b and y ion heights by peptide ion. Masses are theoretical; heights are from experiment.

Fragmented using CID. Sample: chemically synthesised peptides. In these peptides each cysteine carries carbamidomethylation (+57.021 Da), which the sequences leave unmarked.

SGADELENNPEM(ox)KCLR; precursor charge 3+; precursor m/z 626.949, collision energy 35
1306.588; I=1 "y10+"
1177.545; I=1 "y9+"
1156.475; I=1 "b11+"
1063.502; I=1 "y8+"
1027.433; I=1 "b10+"
949.459; I=1 "y7+"
930.380; I=2 "b9+"
896.404; I=10 "y15++"
867.893; I=44 "y14++"
852.864; I=1 "b15++"
852.407; I=1 "y6+"
832.374; I=100 "y13++"
816.337; I=2 "b8+"
796.322; I=1 "b14++"
774.861; I=50 "y12++"
723.364; I=1 "y5+"
716.306; I=1 "b13++"
710.340; I=83 "y11++"
702.294; I=7 "b7+"
653.798; I=73 "y10++"
589.276; I=31 "y9++"
576.329; I=3 "y4+"
573.251; I=14 "b6+"
532.255; I=7 "y8++"
475.233; I=18 "y7++"
460.167; I=7 "b5+"
448.234; I=2 "y3+"
426.707; I=1 "y6++"
362.186; I=1 "y5++"
331.125; I=9 "b4+"
288.203; I=1 "y2+"
216.098; I=4 "b3+"

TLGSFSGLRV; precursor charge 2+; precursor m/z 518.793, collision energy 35
935.531; I=1 "y9+"
919.500; I=3 "b9+"
822.447; I=100 "y8+"
765.425; I=8 "y7+"
763.398; I=2 "b8+"
678.393; I=18 "y6+"
650.314; I=1 "b7+"
593.293; I=3 "b6+"
531.325; I=22 "y5+"
506.261; I=5 "b5+"
468.269; I=3 "y9++"
460.253; I=40 "b9++"
444.293; I=13 "y4+"
411.727; I=3 "y8++"
387.271; I=2 "y3+"
383.216; I=1 "y7++"
359.193; I=6 "b4+"
339.700; I=1 "y6++"
274.187; I=7 "y2+"
272.160; I=3 "b3+"
215.139; I=25 "b2+"

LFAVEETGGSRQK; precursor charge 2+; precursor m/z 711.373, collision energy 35
1308.654; I=1 "y12+"
1275.633; I=13 "b12+"
1161.586; I=34 "y11+"
1147.574; I=21 "b11+"
1090.549; I=24 "y10+"
991.480; I=100 "y9+"
991.473; I=100 "b10+"
904.441; I=2 "b9+"
862.438; I=73 "y8+"
847.420; I=3 "b8+"
790.398; I=5 "b7+"
733.395; I=70 "y7+"
689.350; I=14 "b6+"
654.831; I=33 "y12++"
638.320; I=5 "b12++"
632.347; I=61 "y6+"
581.297; I=62 "y11++"
575.326; I=22 "y5+"
574.291; I=2 "b11++"
560.308; I=8 "b5+"
545.778; I=37 "y10++"
518.305; I=9 "y4+"
496.244; I=9 "y9++"
431.272; I=17 "y3+"
431.265; I=17 "b4+"
367.201; I=2 "y7++"
332.197; I=45 "b3+"
316.677; I=1 "y6++"
275.171; I=1 "y2+"
261.160; I=40 "b2+"

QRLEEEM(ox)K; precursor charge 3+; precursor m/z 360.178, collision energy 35
785.379; I=2 "b6+"
552.233; I=47 "y4+"
527.294; I=14 "b4+"
423.191; I=60 "y3+"
398.251; I=24 "b3+"
393.193; I=40 "b6++"
328.672; I=63 "b5++"
294.148; I=48 "y2+"
285.167; I=58 "b2+"
276.620; I=35 "y4++"
264.150; I=80 "b4++"
212.099; I=11 "y3++"
147.113; I=100 "y1+"
143.087; I=23 "b2++"

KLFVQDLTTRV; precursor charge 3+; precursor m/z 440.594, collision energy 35
945.540; I=1 "b8+"
931.521; I=1 "y8+"
844.493; I=4 "b7+"
832.452; I=1 "y7+"
731.409; I=42 "b6+"
704.394; I=10 "y6+"
616.382; I=6 "b5+"
601.848; I=16 "b10++"
596.340; I=1 "y10++"
589.367; I=5 "y5+"
539.798; I=2 "y9++"
523.798; I=1 "b9++"
488.323; I=22 "b4+"
476.283; I=100 "y4+"
466.264; I=2 "y8++"
416.730; I=3 "y7++"
389.255; I=5 "b3+"
375.235; I=27 "y3+"
366.208; I=8 "b6++"
308.694; I=1 "b5++"
295.187; I=10 "y5++"
274.187; I=2 "y2+"
244.665; I=2 "b4++"
242.186; I=4 "b2+"
195.131; I=1 "b3++"
188.121; I=1 "y3++"
137.597; I=1 "y2++"

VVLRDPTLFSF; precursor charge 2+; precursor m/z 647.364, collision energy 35
1128.641; I=4 "b10+"
1095.583; I=13 "y9+"
1041.609; I=84 "b9+"
982.499; I=5 "y8+"
894.541; I=66 "b8+"
826.398; I=6 "y7+"
781.457; I=11 "b7+"
711.371; I=8 "y6+"
680.409; I=1 "b6+"
614.318; I=2 "y5+"
583.356; I=14 "b5+"
564.824; I=100 "b10++"
548.295; I=10 "y9++"
521.308; I=40 "b9++"
513.271; I=6 "y4+"
491.753; I=3 "y8++"
468.329; I=10 "b4+"
447.774; I=4 "b8++"
400.187; I=36 "y3+"
391.232; I=1 "b7++"
340.708; I=1 "b6++"
312.228; I=1 "b3+"
253.118; I=40 "y2+"
199.144; I=2 "b2+"

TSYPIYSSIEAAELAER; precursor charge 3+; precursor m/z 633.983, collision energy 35
1412.658; I=8 "b13+"
1338.654; I=1 "y12+"
1283.615; I=2 "b12+"
1212.578; I=2 "b11+"
1175.590; I=2 "y11+"
1141.541; I=7 "b10+"
1088.558; I=1 "y10+"
1012.499; I=7 "b9+"
1001.526; I=2 "y9+"
899.415; I=6 "b8+"
888.442; I=25 "y8+"
856.430; I=33 "y15++"
812.383; I=13 "b7+"
774.899; I=27 "y14++"
759.400; I=29 "y7+"
726.372; I=42 "y13++"
725.350; I=36 "b6+"
688.362; I=53 "y6+"
669.830; I=9 "y12++"
617.325; I=100 "y5+"
588.299; I=87 "y11++"
562.287; I=28 "b5+"
501.267; I=11 "y9++"
488.283; I=51 "y4+"
449.203; I=2 "b4+"
444.725; I=8 "y8++"
380.203; I=4 "y7++"
375.199; I=71 "y3+"
352.150; I=7 "b3+"
309.166; I=1 "y5++"
304.162; I=52 "y2+"
189.087; I=1 "b2+"

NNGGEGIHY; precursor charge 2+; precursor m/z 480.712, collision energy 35
846.374; I=3 "y8+"
779.343; I=5 "b8+"
732.331; I=47 "y7+"
675.310; I=13 "y6+"
642.284; I=3 "b7+"
618.288; I=5 "y5+"
529.200; I=1 "b6+"
489.246; I=19 "y4+"
472.179; I=100 "b5+"
432.224; I=2 "y3+"
423.691; I=11 "y8++"
390.175; I=9 "b8++"
366.669; I=3 "y7++"
343.136; I=2 "b4+"
338.158; I=1 "y6++"
319.140; I=17 "y2+"
286.115; I=4 "b3+"
245.126; I=1 "y4++"
229.093; I=17 "b2+"
182.081; I=17 "y1+"

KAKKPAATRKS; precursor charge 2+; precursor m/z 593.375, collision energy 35
1057.648; I=2 "y10+"
986.611; I=2 "y9+"
858.516; I=18 "y8+"
730.421; I=100 "y7+"
633.368; I=1 "y6+"
553.382; I=3 "b5+"
540.854; I=40 "b10++"
529.327; I=16 "y10++"
493.809; I=11 "y9++"
491.294; I=1 "y4+"
476.806; I=4 "b9++"
456.329; I=22 "b4+"
429.761; I=6 "y8++"
365.714; I=3 "y7++"
328.234; I=22 "b3+"
234.145; I=1 "y2+"
200.139; I=8 "b2+"

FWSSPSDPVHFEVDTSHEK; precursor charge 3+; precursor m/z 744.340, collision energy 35
1424.680; I=1 "y12+"
1287.579; I=1 "b11+"
1140.511; I=1 "b10+"
1091.500; I=1 "y9+"
1042.953; I=4 "b18++"
1042.471; I=4 "y18++"
1003.452; I=1 "b9+"
978.432; I=1 "b17++"
949.432; I=100 "y17++"
944.432; I=1 "y8+"
909.902; I=1 "b16++"
905.916; I=19 "y16++"
904.384; I=1 "b8+"
866.386; I=1 "b15++"
862.400; I=33 "y15++"
815.862; I=1 "b14++"
815.389; I=1 "y7+"
813.873; I=1 "y14++"
807.331; I=1 "b7+"
770.357; I=1 "y13++"
758.349; I=1 "b13++"
716.321; I=3 "y6+"
712.844; I=11 "y12++"
708.815; I=3 "b12++"
664.318; I=1 "y11++"
644.293; I=2 "b11++"
614.783; I=3 "y10++"
605.272; I=1 "b5+"
601.294; I=2 "y5+"
570.759; I=1 "b10++"
546.254; I=1 "y9++"
508.219; I=1 "b4+"
500.246; I=1 "y4+"
421.187; I=2 "b3+"
413.214; I=1 "y3+"
408.198; I=1 "y7++"
334.155; I=13 "b2+"
276.155; I=1 "y2+"

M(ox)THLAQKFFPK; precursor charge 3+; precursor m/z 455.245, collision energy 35
1120.561; I=1 "b9+"
978.577; I=2 "y8+"
973.492; I=2 "b8+"
865.493; I=6 "y7+"
826.424; I=5 "b7+"
794.456; I=5 "y6+"
698.329; I=25 "b6+"
666.397; I=25 "y5+"
609.310; I=78 "b10++"
608.846; I=78 "y10++"
570.270; I=18 "b5+"
560.784; I=35 "b9++"
558.322; I=100 "y9++"
538.302; I=95 "y4+"
499.233; I=11 "b4+"
489.792; I=28 "y8++"
487.250; I=10 "b8++"
433.250; I=28 "y7++"
413.716; I=57 "b7++"
397.732; I=7 "y6++"
391.234; I=29 "y3+"
386.149; I=44 "b3+"
349.668; I=4 "b6++"
333.702; I=10 "y5++"
285.639; I=5 "b5++"
269.655; I=14 "y4++"
250.120; I=3 "b4++"
249.090; I=16 "b2+"
244.166; I=30 "y2+"
196.121; I=1 "y3++"
147.113; I=9 "y1+"